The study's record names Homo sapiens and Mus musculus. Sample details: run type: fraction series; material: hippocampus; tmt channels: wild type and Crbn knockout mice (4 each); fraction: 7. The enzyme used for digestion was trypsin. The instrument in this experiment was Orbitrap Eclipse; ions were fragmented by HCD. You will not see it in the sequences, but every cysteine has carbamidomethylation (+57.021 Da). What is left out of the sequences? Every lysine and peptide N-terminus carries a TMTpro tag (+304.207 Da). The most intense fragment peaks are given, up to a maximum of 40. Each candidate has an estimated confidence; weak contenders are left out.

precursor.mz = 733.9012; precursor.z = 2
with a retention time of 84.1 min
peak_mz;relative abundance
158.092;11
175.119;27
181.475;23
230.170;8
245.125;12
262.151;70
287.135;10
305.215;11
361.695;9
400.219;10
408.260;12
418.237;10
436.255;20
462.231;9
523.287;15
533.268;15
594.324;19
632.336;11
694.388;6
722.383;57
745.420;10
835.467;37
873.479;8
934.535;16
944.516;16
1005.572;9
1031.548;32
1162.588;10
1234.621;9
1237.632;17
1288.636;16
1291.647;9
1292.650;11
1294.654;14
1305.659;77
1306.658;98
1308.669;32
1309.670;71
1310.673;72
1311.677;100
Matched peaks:
- 175.119: y1 +R
- 262.151: y2 +S
- 462.231: y4 +AE
- 533.268: y5 +A
- 632.336: y6 +V
- 745.420: y7 +L
- 873.479: y8 +Q
- 944.516: y9 +A
- 1031.548: y10 +S
- 436.255: b1 +M
- 523.287: b2 +S
- 594.324: b3 +A
- 722.383: b4 +Q
- 835.467: b5 +L
- 934.535: b6 +V
- 1005.572: b7 +A
- 158.092: y1-NH3
- 245.125: y2-NH3
- 408.260: a1
- 694.388: a4
- 287.135: internal SAQ
- 400.219: internal SAQL
- 305.215: cleaved tag
Proposed sequence: MSAQLVAAESR
Conf.: almost certain
PTMs: only the fixed ones; Intensity explained: 43%; Bond coverage: 9 of 10; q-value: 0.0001; From protein: Cortactin-binding protein 2 (Cttnbp2, B9EJA2); Neutral mass: 1465.788 Da; Order taken from the database: A8-E9